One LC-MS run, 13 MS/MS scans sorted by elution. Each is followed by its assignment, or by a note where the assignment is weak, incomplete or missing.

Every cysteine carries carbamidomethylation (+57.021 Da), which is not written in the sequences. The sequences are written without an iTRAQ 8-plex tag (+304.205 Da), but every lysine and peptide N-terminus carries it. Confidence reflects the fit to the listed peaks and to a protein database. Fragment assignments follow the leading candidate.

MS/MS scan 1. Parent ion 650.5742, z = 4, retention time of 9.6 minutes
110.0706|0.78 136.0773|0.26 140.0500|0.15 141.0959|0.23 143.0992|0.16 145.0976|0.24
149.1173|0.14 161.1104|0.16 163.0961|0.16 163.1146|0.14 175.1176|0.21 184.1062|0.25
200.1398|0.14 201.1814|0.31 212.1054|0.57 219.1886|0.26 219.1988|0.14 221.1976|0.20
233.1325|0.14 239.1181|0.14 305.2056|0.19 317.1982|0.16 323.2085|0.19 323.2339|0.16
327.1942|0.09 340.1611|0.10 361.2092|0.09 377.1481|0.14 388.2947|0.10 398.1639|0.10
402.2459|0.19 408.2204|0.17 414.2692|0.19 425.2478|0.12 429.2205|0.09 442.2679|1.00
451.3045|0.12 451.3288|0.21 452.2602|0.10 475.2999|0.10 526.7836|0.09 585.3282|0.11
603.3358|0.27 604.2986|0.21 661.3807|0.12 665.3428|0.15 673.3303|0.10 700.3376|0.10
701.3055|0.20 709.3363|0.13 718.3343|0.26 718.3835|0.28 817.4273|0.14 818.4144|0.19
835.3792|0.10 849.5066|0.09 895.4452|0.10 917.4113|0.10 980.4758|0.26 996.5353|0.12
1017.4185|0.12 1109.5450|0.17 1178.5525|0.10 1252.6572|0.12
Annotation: y1 (175.1176); y3 (402.2459); y5 (604.2986); y6 (718.3343); y7 (817.4273); y8 (980.4758); y16^2 (917.4113); b1 (442.2679); b7^2 (526.7836); b9 (1252.6572); y6-18 (700.3376); y6-17 (701.3055); b5-18^2 (425.2478); a1 (414.2692); H immonium (110.0706); Y immonium (136.0773)
Sequence: HPNITQGAETHEYVNSN[Deamidated]LNR
How sure: 85%
Alternatives: HPNITQGAETHEYVNSNLN[Deamidated]R (confidence 10%)
These differ only in where the modification sits.
Precursor mass error: -2.0 ppm
Bonds covered: 10 of 19
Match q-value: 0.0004

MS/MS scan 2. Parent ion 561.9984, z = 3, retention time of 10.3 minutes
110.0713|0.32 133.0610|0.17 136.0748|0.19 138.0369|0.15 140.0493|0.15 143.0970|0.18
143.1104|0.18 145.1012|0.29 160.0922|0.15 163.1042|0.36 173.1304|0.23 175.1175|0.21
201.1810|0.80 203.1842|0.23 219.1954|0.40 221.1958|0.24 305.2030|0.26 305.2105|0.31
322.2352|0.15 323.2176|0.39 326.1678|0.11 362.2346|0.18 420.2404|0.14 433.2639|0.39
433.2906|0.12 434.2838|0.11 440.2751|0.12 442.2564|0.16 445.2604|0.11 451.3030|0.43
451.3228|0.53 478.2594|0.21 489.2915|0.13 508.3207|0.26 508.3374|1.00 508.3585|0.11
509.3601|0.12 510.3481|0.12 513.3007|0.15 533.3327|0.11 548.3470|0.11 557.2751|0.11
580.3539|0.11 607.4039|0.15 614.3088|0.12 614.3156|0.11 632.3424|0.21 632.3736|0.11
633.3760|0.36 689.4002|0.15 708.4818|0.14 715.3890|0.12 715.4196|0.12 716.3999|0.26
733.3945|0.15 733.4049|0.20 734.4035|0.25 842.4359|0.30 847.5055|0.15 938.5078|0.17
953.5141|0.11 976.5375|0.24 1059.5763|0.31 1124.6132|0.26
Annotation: y1 (451.3228); y2 (508.3374); y3 (607.4039); b1 (433.2639); b3 (632.3736); b4 (733.4049); y1-17 (434.2838); b4-18 (715.3890); b4-17 (716.3999); b7-17 (1059.5763); a2 (533.3327); tag ion (305.2105); b3 M+1 (633.3760); b4 M+1 (734.4035)
Sequence: QQATLETVGK selected as M+1
How sure: 99%
Bonds covered: 6 of 9
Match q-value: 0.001

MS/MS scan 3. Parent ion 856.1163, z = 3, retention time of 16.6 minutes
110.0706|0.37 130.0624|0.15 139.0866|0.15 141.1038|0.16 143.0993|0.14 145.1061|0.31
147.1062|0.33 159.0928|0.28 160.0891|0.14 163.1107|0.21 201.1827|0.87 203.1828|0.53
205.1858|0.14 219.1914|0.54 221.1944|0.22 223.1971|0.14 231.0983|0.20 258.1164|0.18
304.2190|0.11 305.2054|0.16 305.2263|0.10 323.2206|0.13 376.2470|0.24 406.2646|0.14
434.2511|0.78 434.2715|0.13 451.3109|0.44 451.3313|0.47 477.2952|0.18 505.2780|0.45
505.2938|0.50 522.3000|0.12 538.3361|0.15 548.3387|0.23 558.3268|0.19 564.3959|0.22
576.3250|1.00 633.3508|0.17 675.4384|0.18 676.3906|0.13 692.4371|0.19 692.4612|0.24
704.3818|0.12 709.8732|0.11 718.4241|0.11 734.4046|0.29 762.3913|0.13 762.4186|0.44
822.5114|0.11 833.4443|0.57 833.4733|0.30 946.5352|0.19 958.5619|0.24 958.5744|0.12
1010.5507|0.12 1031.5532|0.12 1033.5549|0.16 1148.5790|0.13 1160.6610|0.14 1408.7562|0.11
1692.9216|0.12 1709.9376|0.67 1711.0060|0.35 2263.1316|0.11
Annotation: y1 (451.3109); y2 (564.3959); y3 (692.4612); y5 (958.5619); y11^2 (709.8732); b1 (434.2511); b2 (505.2938); b3 (576.3250); b4 (762.4186); b5 (833.4443); b6 (946.5352); b7 (1033.5549); b8 (1148.5790); y3-17 (675.4384); b3-18 (558.3268); a1 (406.2646); a2 (477.2952); a3 (548.3387); a4 (734.4046); H immonium (110.0706); W immonium (159.0928)
Sequence: EAAWAISN[Deamidated]ATSGGSHEQIK
How sure: 85%
Precursor mass error: -0.5 ppm
Bonds covered: 12 of 18

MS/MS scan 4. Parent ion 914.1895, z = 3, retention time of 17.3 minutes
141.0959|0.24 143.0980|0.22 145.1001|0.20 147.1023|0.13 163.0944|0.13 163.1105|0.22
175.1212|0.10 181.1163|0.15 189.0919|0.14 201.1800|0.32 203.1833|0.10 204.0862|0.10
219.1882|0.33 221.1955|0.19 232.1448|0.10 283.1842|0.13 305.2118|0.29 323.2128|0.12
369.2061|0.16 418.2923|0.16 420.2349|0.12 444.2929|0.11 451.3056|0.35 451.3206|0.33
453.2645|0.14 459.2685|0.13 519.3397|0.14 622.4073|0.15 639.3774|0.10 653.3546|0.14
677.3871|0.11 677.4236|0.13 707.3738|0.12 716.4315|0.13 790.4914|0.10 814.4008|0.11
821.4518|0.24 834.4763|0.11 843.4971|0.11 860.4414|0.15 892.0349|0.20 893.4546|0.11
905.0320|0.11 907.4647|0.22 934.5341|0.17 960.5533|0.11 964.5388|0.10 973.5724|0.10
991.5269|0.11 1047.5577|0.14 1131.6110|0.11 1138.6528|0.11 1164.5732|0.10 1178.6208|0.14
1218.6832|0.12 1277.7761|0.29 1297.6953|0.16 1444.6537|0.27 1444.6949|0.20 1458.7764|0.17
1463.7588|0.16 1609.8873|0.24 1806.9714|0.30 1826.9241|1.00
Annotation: y1 (451.3206); y3 (677.4236); y5 (821.4518); y6 (934.5341); y8 (1178.6208); y11 (1463.7588); b1 (418.2923); b2 (519.3397); b6 (1277.7761); b6^2 (639.3774); b11 (1806.9714); b12^2 (960.5533); y6-17^2 (459.2685); b8-18^2 (716.4315); tag ion (305.2118)
Sequence: LTNKPN[Deamidated]ATIEDIGSPEK
How sure: 80%
Alternatives: LTN[Deamidated]KPNATIEDIGSPEK (confidence 20%)
These differ only in where the modification sits.

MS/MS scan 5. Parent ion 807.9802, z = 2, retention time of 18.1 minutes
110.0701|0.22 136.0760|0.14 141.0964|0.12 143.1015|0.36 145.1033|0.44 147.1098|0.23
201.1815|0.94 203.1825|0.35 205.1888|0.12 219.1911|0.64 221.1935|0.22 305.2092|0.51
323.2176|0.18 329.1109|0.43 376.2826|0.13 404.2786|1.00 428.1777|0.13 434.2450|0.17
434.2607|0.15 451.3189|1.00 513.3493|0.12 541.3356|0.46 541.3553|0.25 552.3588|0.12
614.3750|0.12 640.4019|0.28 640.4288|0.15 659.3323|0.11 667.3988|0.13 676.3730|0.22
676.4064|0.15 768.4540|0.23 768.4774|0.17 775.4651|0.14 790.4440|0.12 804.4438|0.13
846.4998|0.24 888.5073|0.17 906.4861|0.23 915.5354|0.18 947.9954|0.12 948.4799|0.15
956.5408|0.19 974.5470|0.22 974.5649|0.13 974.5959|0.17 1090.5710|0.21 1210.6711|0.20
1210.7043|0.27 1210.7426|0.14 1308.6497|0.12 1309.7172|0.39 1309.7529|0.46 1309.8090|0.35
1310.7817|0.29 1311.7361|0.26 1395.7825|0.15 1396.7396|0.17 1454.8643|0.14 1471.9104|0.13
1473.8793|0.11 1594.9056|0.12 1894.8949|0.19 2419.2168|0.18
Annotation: y1 (451.3189); y2 (552.3588); y4 (846.4998); y5 (974.5649); y7 (1210.7043); b1 (404.2786); b2 (541.3356); b3 (640.4019); b4 (768.4774); b5 (915.5354); y5-18 (956.5408); a1 (376.2826); a2 (513.3493); H immonium (110.0701)
Sequence: VHVQFFTK selected as M+1
How sure: 99%
Bonds covered: 7 of 7
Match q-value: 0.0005

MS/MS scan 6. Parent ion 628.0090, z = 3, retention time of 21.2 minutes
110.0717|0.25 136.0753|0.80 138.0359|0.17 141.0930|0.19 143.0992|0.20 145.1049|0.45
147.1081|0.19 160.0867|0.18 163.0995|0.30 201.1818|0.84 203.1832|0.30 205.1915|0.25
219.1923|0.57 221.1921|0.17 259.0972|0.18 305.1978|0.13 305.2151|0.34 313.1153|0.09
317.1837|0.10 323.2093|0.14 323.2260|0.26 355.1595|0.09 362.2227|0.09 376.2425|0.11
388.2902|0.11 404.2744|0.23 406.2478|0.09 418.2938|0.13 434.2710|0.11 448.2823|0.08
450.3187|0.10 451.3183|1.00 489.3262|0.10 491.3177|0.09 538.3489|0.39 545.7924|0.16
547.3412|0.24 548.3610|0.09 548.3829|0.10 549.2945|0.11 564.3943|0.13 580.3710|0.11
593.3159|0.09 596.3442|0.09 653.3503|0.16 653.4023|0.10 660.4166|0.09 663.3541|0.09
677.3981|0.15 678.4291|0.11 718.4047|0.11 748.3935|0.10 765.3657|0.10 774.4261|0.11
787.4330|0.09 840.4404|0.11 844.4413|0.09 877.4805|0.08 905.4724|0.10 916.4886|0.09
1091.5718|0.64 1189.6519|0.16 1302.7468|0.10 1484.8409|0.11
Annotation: none
Sequence: unknown

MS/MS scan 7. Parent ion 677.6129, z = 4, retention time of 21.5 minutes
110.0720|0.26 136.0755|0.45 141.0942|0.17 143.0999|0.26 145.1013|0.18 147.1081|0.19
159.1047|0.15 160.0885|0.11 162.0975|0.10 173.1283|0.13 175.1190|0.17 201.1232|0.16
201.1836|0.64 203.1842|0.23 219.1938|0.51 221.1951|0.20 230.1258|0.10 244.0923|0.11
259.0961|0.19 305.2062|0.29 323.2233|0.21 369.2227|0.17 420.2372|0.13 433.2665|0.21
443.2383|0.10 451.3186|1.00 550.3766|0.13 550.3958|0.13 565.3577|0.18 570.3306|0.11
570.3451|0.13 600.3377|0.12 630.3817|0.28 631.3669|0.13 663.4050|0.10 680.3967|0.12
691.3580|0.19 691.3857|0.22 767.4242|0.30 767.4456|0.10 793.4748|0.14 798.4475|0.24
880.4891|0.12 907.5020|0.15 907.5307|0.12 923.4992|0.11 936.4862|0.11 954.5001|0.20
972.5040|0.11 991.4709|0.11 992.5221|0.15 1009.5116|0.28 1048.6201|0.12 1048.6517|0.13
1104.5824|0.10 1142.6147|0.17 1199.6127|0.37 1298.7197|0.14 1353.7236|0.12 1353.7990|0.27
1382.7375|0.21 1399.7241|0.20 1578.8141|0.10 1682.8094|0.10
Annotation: y1 (451.3186); y2 (565.3577); y3 (680.3967); y4 (767.4242); y5 (880.4891); b1 (433.2665); b2 (570.3306); b4 (798.4475); b5^2 (443.2383); b6 (972.5040); b8 (1142.6147); b9 (1199.6127); b10 (1298.7197); b11 (1399.7241); b6-18 (954.5001); b11-17 (1382.7375); b11-18^2 (691.3857); precursor^2 (1353.7236); H immonium (110.0720)
Sequence: QHVESSLGGVTVEQAISN[Deamidated]NK selected as M+1
How sure: 45%
Alternatives: QHVESSLGGVTVEQ[Deamidated]AISN[Deamidated]NK (confidence 35%)
The extra dalton could be deamidation or an isotope peak.

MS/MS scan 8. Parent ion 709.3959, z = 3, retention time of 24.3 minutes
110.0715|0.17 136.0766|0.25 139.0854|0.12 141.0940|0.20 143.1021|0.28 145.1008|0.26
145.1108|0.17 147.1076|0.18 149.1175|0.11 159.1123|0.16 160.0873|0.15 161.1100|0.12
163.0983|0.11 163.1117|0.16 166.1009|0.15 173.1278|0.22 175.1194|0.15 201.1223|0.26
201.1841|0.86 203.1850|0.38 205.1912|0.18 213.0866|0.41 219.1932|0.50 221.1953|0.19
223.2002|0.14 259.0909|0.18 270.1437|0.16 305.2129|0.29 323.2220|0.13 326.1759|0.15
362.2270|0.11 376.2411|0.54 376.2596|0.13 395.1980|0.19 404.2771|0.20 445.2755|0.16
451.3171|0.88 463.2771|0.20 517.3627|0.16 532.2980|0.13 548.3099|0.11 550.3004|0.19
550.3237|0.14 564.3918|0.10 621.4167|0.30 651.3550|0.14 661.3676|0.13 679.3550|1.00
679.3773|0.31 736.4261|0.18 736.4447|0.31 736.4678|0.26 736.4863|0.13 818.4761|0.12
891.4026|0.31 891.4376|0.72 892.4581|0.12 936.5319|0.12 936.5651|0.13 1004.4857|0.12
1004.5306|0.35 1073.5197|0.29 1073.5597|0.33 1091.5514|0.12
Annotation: y1 (451.3171); y2 (564.3918); y3 (621.4167); y4 (736.4447); y6 (936.5651); b2 (463.2771); b3 (550.3237); b4 (679.3550); b6 (891.4376); b7 (1004.5306); b8 (1091.5514); b2-18 (445.2755); b3-18 (532.2980); b8-18 (1073.5597); tag ion (305.2129)
Sequence: ASSEPDLSVTVN[Deamidated]GLK
How sure: 90%
Precursor mass error: -3.3 ppm
Bonds covered: 11 of 14

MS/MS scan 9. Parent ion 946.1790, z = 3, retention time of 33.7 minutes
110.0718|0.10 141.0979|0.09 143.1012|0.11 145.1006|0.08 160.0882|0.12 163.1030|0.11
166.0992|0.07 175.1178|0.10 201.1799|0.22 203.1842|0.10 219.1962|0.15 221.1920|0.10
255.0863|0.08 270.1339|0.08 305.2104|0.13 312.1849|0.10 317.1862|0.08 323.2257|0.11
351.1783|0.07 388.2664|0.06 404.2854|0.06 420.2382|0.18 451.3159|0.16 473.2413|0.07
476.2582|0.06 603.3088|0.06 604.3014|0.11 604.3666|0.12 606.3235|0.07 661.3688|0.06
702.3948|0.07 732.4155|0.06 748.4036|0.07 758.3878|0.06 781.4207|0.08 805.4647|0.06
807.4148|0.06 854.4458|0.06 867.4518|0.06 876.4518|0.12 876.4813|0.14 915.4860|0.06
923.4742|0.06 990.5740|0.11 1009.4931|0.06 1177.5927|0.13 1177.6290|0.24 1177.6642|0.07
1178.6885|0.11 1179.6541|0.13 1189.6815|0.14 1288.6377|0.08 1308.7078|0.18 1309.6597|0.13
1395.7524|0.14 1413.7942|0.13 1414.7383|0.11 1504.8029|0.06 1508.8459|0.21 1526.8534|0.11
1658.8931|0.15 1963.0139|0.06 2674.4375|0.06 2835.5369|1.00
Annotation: y1 (175.1178); y5 (603.3088); y11 (1177.6290); y17^2 (923.4742); b1 (420.2382); b3 (604.3666); b5 (748.4036); b6 (876.4813); b9 (1189.6815); b12 (1526.8534); b16 (1963.0139); b10-18 (1308.7078); b11-18 (1395.7524); b12-18 (1508.8459); int(PAHAV) (476.2582); H immonium (110.0718); tag ion (305.2104)
Sequence: DAIGSQLLSHSLMPAHAVVLGEER selected as M+2
How sure: 90%
Bonds covered: 11 of 23
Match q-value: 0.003

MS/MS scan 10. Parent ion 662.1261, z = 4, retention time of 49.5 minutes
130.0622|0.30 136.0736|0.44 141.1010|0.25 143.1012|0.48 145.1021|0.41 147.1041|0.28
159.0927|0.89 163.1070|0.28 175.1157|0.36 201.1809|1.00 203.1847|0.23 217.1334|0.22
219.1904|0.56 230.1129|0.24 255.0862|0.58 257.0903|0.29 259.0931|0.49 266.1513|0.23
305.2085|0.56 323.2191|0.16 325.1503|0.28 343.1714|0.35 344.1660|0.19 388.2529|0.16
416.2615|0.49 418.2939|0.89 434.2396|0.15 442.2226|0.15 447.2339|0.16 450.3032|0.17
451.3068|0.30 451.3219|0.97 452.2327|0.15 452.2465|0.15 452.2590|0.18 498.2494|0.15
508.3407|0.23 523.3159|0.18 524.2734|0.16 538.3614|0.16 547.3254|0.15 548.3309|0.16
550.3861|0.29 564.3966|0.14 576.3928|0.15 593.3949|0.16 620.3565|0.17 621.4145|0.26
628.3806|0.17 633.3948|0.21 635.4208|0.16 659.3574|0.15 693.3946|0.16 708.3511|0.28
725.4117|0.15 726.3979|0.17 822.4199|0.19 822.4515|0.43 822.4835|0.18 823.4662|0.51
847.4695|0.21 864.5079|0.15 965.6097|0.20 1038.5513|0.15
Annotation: y1 (451.3219); y2 (550.3861); y3 (621.4145); b1 (418.2939); b4 (822.4515); b6 (1038.5513); y5-17^2 (416.2615); Y immonium (136.0736)
Sequence: LFQEN[Deamidated]TPSVVYITNLAVK
How sure: 30%
Alternatives: LFQ[Deamidated]ENTPSVVYITNLAVK (confidence 15%)
These differ only in where the modification sits.

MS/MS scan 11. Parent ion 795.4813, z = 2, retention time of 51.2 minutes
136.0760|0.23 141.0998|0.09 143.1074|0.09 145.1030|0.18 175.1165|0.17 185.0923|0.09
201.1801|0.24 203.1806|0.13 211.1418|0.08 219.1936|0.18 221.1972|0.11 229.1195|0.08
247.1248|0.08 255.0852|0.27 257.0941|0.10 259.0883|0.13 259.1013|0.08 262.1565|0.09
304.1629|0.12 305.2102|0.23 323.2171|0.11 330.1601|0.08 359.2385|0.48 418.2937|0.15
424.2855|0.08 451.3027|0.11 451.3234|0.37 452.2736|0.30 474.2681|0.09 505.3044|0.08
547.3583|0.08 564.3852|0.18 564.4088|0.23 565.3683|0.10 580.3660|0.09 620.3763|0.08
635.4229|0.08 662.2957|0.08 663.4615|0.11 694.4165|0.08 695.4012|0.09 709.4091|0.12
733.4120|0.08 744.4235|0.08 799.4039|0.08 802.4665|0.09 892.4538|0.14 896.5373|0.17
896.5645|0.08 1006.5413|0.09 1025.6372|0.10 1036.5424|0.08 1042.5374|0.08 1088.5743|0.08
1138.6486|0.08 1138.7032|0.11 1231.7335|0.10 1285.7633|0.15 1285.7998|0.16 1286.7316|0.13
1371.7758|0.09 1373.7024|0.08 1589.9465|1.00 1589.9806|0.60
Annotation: y1 (175.1165); y3 (359.2385); y4 (474.2681); y8 (896.5645); y10 (1138.7032); b1 (452.2736); b2 (565.3683); b3 (694.4165); b8 (1231.7335); b2-18 (547.3583); b9-17 (1285.7633); a1 (424.2855)
Sequence: FLEPLVIN[Deamidated]ALR
How sure: 50%
Alternatives: FLEPLVLN[Deamidated]ALR (confidence 50%)
These differ only by I and L, which have the same mass.

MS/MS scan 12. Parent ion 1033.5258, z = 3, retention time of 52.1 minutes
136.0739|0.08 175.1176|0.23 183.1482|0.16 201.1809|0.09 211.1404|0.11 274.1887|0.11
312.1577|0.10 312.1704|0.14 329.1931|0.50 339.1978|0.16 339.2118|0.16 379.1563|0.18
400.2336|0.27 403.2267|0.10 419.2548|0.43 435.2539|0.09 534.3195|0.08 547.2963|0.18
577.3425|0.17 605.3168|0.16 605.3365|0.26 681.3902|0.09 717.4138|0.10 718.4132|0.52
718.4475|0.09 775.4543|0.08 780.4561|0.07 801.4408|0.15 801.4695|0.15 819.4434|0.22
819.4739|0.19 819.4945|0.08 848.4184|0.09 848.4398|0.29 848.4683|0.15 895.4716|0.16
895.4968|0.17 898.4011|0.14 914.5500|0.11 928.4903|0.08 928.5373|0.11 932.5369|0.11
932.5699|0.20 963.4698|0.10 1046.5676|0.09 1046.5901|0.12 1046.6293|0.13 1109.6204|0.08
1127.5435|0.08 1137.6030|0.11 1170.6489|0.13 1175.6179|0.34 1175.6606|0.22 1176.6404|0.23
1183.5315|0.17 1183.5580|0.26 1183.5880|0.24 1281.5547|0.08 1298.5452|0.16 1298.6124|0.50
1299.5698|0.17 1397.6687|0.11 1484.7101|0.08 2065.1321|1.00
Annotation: y1 (175.1176); y3 (329.1931); y4 (400.2336); y5 (547.2963); y7 (717.4138); y8 (848.4398); y9 (963.4698); y11 (1183.5580); y13 (1397.6687); y14 (1484.7101); b1 (419.2548); b2 (605.3365); b3 (718.4132); b4 (819.4739); b5 (932.5369); b6 (1046.5901); b7 (1175.6179); y3-17 (312.1704); y12-17 (1281.5547); b4-18 (801.4695); b5-18 (914.5500); a2 (577.3425); Y immonium (136.0739)
Sequence: NWITINEPLQTSVN[Deamidated]GYDMGIFAPGR
How sure: 90%
Precursor mass error: +2.3 ppm
Bonds covered: 17 of 24

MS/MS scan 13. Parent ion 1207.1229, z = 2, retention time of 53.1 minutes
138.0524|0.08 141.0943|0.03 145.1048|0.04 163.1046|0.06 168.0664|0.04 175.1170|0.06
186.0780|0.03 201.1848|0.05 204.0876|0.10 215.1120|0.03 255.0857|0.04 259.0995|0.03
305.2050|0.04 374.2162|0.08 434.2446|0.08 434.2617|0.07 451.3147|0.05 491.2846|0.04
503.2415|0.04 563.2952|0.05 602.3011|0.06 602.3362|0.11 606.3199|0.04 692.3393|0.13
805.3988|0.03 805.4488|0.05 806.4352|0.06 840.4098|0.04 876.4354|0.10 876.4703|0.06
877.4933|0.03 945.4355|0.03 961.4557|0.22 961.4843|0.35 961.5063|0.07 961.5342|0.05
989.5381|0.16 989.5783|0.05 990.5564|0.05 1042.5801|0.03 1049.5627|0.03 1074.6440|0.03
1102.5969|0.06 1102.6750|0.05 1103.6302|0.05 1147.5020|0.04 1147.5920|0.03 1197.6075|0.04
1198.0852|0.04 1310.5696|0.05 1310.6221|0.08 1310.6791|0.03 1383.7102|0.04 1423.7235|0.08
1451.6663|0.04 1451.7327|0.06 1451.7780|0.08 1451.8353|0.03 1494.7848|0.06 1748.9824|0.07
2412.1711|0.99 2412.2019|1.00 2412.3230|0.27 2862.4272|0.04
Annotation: y1 (175.1170); y3 (374.2162); y5 (602.3362); y8 (961.4843); y11 (1310.6221); y12 (1423.7235); b1 (434.2617); b2 (563.2952); b3 (692.3393); b5 (876.4703); b6 (989.5381); b10 (1451.7780); precursor-18^2 (1197.6075); precursor-17^2 (1198.0852)
Sequence: EEELALLYADPFDVEAQR selected as M+1
How sure: 99%
Bonds covered: 10 of 17
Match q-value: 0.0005

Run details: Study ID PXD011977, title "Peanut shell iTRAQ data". The sample was obtained from Arachis hypogaea. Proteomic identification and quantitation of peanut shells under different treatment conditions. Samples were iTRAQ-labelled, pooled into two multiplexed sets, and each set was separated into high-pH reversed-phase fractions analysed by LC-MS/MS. Sample conditions: run type: fraction series; material: shell; extract: high-pH reversed-phase peptide fraction; itraq channels: mixed treatment conditions. Proteolysis: trypsin. Instrument | TripleTOF 5600.